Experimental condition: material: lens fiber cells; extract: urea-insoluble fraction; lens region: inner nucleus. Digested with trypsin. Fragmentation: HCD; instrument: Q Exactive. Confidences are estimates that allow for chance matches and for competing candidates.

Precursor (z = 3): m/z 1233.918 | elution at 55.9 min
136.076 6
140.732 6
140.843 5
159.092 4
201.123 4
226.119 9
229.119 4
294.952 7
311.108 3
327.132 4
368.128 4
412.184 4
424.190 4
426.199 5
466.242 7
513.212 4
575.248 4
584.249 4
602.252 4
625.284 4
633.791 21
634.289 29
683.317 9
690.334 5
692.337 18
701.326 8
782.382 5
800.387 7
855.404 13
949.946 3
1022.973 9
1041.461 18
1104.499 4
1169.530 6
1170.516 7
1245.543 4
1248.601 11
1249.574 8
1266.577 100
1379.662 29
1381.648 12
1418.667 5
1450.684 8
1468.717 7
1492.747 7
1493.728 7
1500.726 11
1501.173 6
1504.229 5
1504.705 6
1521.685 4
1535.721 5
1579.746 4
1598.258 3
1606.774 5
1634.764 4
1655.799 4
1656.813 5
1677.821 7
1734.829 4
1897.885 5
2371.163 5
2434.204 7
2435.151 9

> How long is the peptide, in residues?
Number of residues: 31.

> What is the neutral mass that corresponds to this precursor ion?
Neutral mass = 3 × (m/z − 1.00728) = 3698.732 Da.

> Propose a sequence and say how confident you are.
* VEGGTWAVYERPNFAGYM[Oxidation]YILPQGEYPEYQR (confidence 99%)

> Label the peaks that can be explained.
Imm-Y = 136.076; Imm-W = 159.092; a2 = 201.123; internal PQ = 226.119; b2 = 229.119; internal YM[Oxidation] = 311.108; internal GYM[Oxidation] = 368.128; internal PQGE = 412.184; internal M[Oxidation]YI = 424.190; b5-H2O = 426.199; y3 = 466.242; internal PQGEY = 575.248; y10-NH3 2+ = 625.284; y10 2+ = 633.791; y10 2+ isotope = 634.289; b7-H2O = 683.317; y11 2+ = 690.334; y5 = 692.337; b7 = 701.326; b8-H2O = 782.382; b8 = 800.387; y6 = 855.404; b18 2+ = 1022.973; y8 = 1041.461; b19 2+ = 1104.499; y9 = 1169.530; b11 = 1248.601; y10 = 1266.577; y11 = 1379.662; y23-CH4SO 2+ = 1418.667; y23 2+ = 1450.684; y12 = 1492.747; b26 2+ = 1504.705; y25 2+ = 1535.721; b14 = 1606.774; y13 = 1655.799; y13 isotope = 1656.813; b15 = 1677.821; b16 = 1734.829; b17 = 1897.885